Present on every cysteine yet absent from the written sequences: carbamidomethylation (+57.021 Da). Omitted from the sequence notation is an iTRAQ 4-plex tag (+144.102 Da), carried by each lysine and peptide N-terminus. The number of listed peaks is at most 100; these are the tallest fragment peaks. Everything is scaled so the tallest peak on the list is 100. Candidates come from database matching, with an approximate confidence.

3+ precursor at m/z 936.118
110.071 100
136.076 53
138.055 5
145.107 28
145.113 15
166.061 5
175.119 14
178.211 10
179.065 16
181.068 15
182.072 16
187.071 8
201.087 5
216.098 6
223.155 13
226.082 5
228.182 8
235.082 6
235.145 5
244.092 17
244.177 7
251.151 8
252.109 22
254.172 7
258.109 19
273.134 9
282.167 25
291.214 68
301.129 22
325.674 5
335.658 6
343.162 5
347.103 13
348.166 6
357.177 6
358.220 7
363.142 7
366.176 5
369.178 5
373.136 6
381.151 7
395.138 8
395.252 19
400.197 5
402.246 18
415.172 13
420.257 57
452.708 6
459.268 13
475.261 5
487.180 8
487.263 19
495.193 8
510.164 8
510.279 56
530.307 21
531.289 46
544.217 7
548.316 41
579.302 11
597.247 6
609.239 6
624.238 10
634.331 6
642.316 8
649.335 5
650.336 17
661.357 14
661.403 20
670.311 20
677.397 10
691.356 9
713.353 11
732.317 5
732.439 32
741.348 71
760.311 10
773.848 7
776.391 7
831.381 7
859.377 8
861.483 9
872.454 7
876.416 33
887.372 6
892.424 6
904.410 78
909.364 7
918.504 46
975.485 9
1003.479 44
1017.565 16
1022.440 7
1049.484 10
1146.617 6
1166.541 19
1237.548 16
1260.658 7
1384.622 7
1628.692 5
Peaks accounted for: 291.214 y1 +K | 420.257 y2 +E | 548.316 y3 +Q | 661.403 y4 +I | 732.439 y5 +A | 861.483 y6 +E | 918.504 y7 +G | 1017.565 y8 +V | 1146.617 y9 +E | 1260.658 y10 +N | 282.167 b1 +H | 395.252 b2 +I | 510.279 b3 +D | 670.311 b4 +C | 335.658 b4^2 | 741.348 b5 +A | 904.410 b6 +Y | 452.708 b6^2 | 1003.479 b7 +V | 1166.541 b8 +Y | 773.848 b11^2 +HNE | 402.246 y2-H2O | 530.307 y3-H2O | 531.289 y3-NH3 | 254.172 a1 | 642.316 a4 | 713.353 a5 | 876.416 a6 | 975.485 a7 | 187.071 internal-GE | 201.087 internal-EA | 216.098 internal-NE-CO | 226.082 internal-NE-H2O | 244.092 internal-NE | 252.109 internal-HN | 258.109 internal-QE | 273.134 internal-YH-CO | 301.129 internal-YH | 343.162 internal-NEV | 347.103 internal-DCA | 357.177 internal-VGEA | 363.142 internal-HNE-H2O | 373.136 internal-ENE | 381.151 internal-HNE | 395.138 internal-CAY | 400.197 internal-VYH | 415.172 internal-YHN | 487.180 internal-NENE | 495.193 internal-HNEN | 510.164 internal-DCAY | 544.217 internal-YHNE | 110.071 Imm-H | 136.076 Imm-Y
Suggested sequence: HIDCAYVYHNENEVGEAIQEK 99%
PTMs: only the fixed ones | Chemical formula: C116[13C]6H184N32[15N]2O40S | Calculated mass: 2805.3272 Da | Bonds covered: 18 of 20 | Protein's organism: Mus musculus | Neutral mass: 2805.332 Da

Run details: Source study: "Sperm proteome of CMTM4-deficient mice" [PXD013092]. Sample organism: Mus musculus. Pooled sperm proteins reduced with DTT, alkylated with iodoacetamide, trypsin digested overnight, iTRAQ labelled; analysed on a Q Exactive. Experimental condition: material: sperm; itraq mix: Cmtm4 knockout and wild type. enzyme=trypsin. Spectra were acquired on Q Exactive.